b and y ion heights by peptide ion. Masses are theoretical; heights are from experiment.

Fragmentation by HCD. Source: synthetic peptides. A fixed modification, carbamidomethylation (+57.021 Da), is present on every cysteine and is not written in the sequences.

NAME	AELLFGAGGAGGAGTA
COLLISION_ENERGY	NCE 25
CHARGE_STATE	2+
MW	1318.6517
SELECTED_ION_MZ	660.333
mz 191.103 intensity 17 (y2)
mz 201.087 intensity 38 (b2)
mz 248.124 intensity 9 (y3)
mz 314.171 intensity 100 (b3)
mz 319.161 intensity 3 (y4)
mz 376.183 intensity 3 (y5)
mz 427.255 intensity 40 (b4)
mz 433.204 intensity 11 (y6)
mz 504.241 intensity 6 (y7)
mz 561.263 intensity 7 (y8)
mz 574.324 intensity 21 (b5)
mz 618.284 intensity 49 (y9)
mz 631.345 intensity 12 (b6)
mz 689.321 intensity 8 (y10)
mz 702.382 intensity 26 (b7)
mz 746.343 intensity 39 (y11)
mz 816.425 intensity 8 (b9)
mz 887.462 intensity 8 (b10)
mz 893.411 intensity 39 (y12)
mz 1001.505 intensity 8 (b12)
mz 1072.542 intensity 8 (b13)
mz 1129.564 intensity 11 (b14)
//

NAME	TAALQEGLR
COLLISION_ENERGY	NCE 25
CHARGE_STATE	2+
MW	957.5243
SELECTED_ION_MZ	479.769
mz 173.092 intensity 77 (b2)
mz 175.119 intensity 5 (y1)
mz 244.129 intensity 56 (b3)
mz 288.203 intensity 2 (y2)
mz 301.666 intensity 7 (y5++)
mz 345.224 intensity 15 (y3)
mz 357.213 intensity 10 (b4)
mz 358.208 intensity 9 (y6++)
mz 393.727 intensity 14 (y7++)
mz 429.246 intensity 6 (y8++)
mz 474.267 intensity 31 (y4)
mz 485.272 intensity 3 (b5)
mz 602.326 intensity 70 (y5)
mz 614.314 intensity 1 (b6)
mz 715.410 intensity 46 (y6)
mz 786.447 intensity 100 (y7)
mz 857.484 intensity 6 (y8)
//

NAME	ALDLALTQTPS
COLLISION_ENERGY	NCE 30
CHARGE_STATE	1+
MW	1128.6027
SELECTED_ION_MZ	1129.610
mz 185.128 intensity 13 (b2)
mz 203.103 intensity 27 (y2)
mz 300.155 intensity 65 (b3)
mz 304.150 intensity 12 (y3)
mz 413.239 intensity 43 (b4)
mz 432.209 intensity 2 (y4)
mz 484.277 intensity 100 (b5)
mz 533.257 intensity 3 (y5)
mz 597.361 intensity 29 (b6)
mz 698.408 intensity 22 (b7)
mz 826.467 intensity 7 (b8)
mz 927.515 intensity 10 (b9)
//

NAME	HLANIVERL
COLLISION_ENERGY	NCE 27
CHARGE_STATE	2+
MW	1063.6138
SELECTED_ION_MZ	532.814
mz 132.102 intensity 1 (y1)
mz 251.150 intensity 58 (b2)
mz 288.203 intensity 4 (y2)
mz 322.187 intensity 5 (b3)
mz 417.246 intensity 2 (y3)
mz 436.230 intensity 3 (b4)
mz 467.267 intensity 7 (b8++)
mz 516.314 intensity 7 (y4)
mz 549.314 intensity 4 (b5)
mz 629.398 intensity 5 (y5)
mz 648.383 intensity 2 (b6)
mz 743.441 intensity 16 (y6)
mz 777.425 intensity 2 (b7)
mz 814.478 intensity 100 (y7)
mz 927.562 intensity 34 (y8)
//

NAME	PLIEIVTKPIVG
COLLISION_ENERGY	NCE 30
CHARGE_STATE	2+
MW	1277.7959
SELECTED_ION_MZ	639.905
mz 175.108 intensity 10 (y2)
mz 211.144 intensity 100 (b2)
mz 324.228 intensity 28 (b3)
mz 385.245 intensity 26 (y4)
mz 453.271 intensity 45 (b4)
mz 496.313 intensity 4 (b9++)
mz 513.340 intensity 10 (y5)
mz 552.855 intensity 2 (b10++)
mz 566.355 intensity 25 (b5)
mz 602.389 intensity 4 (b11++)
mz 614.387 intensity 18 (y6)
mz 665.423 intensity 11 (b6)
mz 713.456 intensity 26 (y7)
mz 766.471 intensity 5 (b7)
mz 826.540 intensity 19 (y8)
mz 894.566 intensity 6 (b8)
mz 955.582 intensity 22 (y9)
mz 1068.666 intensity 19 (y10)
mz 1104.703 intensity 6 (b10)
mz 1181.750 intensity 3 (y11)
//

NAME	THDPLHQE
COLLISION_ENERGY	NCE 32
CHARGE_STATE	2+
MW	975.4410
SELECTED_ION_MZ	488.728
mz 239.114 intensity 100 (b2)
mz 276.119 intensity 17 (y2)
mz 351.172 intensity 14 (b6++)
mz 354.141 intensity 65 (b3)
mz 413.178 intensity 58 (y3)
mz 415.201 intensity 14 (b7++)
mz 438.204 intensity 28 (y7++)
mz 564.278 intensity 30 (b5)
mz 623.315 intensity 75 (y5)
mz 701.337 intensity 28 (b6)
mz 738.342 intensity 39 (y6)
//

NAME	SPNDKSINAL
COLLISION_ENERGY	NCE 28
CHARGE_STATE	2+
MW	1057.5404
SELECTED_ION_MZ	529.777
mz 132.102 intensity 79 (y1)
mz 185.092 intensity 44 (b2)
mz 203.139 intensity 87 (y2)
mz 299.135 intensity 3 (b3)
mz 317.182 intensity 18 (y3)
mz 414.162 intensity 23 (b4)
mz 428.712 intensity 25 (b8++)
mz 464.230 intensity 56 (b9++)
mz 486.261 intensity 100 (y9++)
mz 517.298 intensity 3 (y5)
mz 542.257 intensity 24 (b5)
mz 629.289 intensity 20 (b6)
mz 645.393 intensity 12 (y6)
mz 742.373 intensity 42 (b7)
mz 760.420 intensity 21 (y7)
mz 856.416 intensity 79 (b8)
mz 874.463 intensity 64 (y8)
mz 927.453 intensity 63 (b9)
//

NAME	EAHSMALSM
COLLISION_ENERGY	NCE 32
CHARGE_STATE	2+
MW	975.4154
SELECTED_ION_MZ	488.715
mz 150.058 intensity 100 (y1)
mz 237.090 intensity 70 (y2)
mz 338.146 intensity 20 (b3)
mz 350.174 intensity 2 (y3)
mz 425.178 intensity 15 (b4)
mz 556.218 intensity 18 (b5)
mz 627.255 intensity 65 (b6)
mz 740.340 intensity 17 (b7)
mz 827.372 intensity 7 (b8)
//

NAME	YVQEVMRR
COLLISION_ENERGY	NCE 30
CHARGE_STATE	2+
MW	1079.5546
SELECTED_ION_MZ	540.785
mz 175.119 intensity 100 (y1)
mz 263.139 intensity 45 (b2)
mz 281.168 intensity 18 (y4++)
mz 345.689 intensity 4 (y5++)
mz 391.198 intensity 20 (b3)
mz 409.719 intensity 97 (y6++)
mz 459.253 intensity 46 (y7++)
mz 462.261 intensity 7 (y3)
mz 520.240 intensity 18 (b4)
mz 561.329 intensity 25 (y4)
mz 619.309 intensity 5 (b5)
mz 690.372 intensity 18 (y5)
mz 818.430 intensity 42 (y6)
mz 906.450 intensity 54 (b7)
//

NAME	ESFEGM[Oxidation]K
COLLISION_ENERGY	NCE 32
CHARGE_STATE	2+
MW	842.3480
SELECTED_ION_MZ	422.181
mz 147.113 intensity 35 (y1)
mz 217.082 intensity 4 (b2)
mz 294.148 intensity 11 (y2)
mz 314.144 intensity 9 (y5++)
mz 351.170 intensity 100 (y3)
mz 480.212 intensity 61 (y4)
mz 627.281 intensity 24 (y5)
mz 714.313 intensity 6 (y6)
//

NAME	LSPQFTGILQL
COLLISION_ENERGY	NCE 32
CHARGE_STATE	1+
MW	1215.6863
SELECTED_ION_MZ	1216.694
mz 201.123 intensity 8 (b2)
mz 260.160 intensity 37 (y2)
mz 298.176 intensity 6 (b3)
mz 373.245 intensity 27 (y3)
mz 426.235 intensity 30 (b4)
mz 543.350 intensity 1 (y5)
mz 573.303 intensity 38 (b5)
mz 674.351 intensity 21 (b6)
mz 731.372 intensity 100 (b7)
mz 791.466 intensity 8 (y7)
mz 844.456 intensity 76 (b8)
mz 957.540 intensity 15 (b9)
mz 1016.578 intensity 48 (y9)
mz 1085.599 intensity 6 (b10)
//

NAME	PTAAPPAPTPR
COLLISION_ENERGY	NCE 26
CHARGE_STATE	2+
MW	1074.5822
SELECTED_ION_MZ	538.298
mz 199.108 intensity 11 (b2)
mz 270.145 intensity 21 (b3)
mz 341.182 intensity 52 (b4)
mz 368.211 intensity 46 (y7++)
mz 403.730 intensity 1 (y8++)
mz 438.235 intensity 5 (b5)
mz 470.272 intensity 3 (y4)
mz 606.325 intensity 2 (b7)
mz 638.362 intensity 13 (y6)
mz 735.415 intensity 100 (y7)
mz 806.452 intensity 10 (y8)
mz 877.489 intensity 17 (y9)
mz 978.537 intensity 5 (y10)
//

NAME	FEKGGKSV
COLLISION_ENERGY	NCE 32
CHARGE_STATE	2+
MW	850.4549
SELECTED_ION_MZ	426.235
mz 118.086 intensity 22 (y1)
mz 205.118 intensity 40 (y2)
mz 277.118 intensity 33 (b2)
mz 288.179 intensity 23 (y6++)
mz 324.179 intensity 5 (b6++)
mz 333.213 intensity 11 (y3)
mz 352.701 intensity 8 (y7++)
mz 367.695 intensity 18 (b7++)
mz 390.235 intensity 9 (y4)
mz 405.213 intensity 5 (b3)
mz 447.256 intensity 56 (y5)
mz 462.235 intensity 8 (b4)
mz 519.256 intensity 10 (b5)
mz 575.351 intensity 100 (y6)
mz 647.351 intensity 15 (b6)
mz 704.394 intensity 29 (y7)
mz 734.383 intensity 5 (b7)
//